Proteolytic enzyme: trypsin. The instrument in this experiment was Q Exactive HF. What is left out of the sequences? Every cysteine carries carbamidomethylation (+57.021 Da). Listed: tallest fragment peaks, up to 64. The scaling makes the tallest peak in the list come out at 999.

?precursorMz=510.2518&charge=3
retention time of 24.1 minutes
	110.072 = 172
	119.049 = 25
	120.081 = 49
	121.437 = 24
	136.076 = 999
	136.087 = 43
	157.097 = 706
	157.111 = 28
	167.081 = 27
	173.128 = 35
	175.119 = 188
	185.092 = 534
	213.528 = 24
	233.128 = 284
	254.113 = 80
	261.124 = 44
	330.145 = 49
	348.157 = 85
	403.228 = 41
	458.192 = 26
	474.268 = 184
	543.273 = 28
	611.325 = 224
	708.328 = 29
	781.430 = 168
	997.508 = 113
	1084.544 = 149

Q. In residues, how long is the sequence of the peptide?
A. 14 residues long.

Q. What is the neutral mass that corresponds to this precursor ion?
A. It comes to 1527.734 Da, via (m/z − 1.00728) × 3.

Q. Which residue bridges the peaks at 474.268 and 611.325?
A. Gap: 137.057 | Match: histidine (H) | Residue mass: 137.059

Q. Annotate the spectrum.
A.
| m/z | ion |
|---|---|
| 175.12 | y1 |
| 403.23 | y3 |
| 474.27 | y4 |
| 611.33 | y5 |
| 781.43 | y7 |
| 997.51 | y9 |
| 1084.54 | y10 |
| 185.09 | b2 |
| 348.16 | b3 |
| 167.08 | b2-H2O |
| 330.15 | b3-H2O |
| 157.10 | a2 |
| 233.13 | int(PY-CO) |
| 261.12 | int(PY) |
| 458.19 | int(PSSEG) |
| 110.07 | immonium H |
| 136.08 | immonium Y |

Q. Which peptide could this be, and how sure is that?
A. SPYPSSEGIHAVER 99%

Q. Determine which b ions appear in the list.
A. b2 and b3.

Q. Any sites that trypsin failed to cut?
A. None present.

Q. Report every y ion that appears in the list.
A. y1, y3, y4, y5, y7, y9 and y10.

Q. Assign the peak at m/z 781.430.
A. The peak at m/z 781.430 is assigned to y7, which represents the last 7 residues (GIHAVER), charge 1+.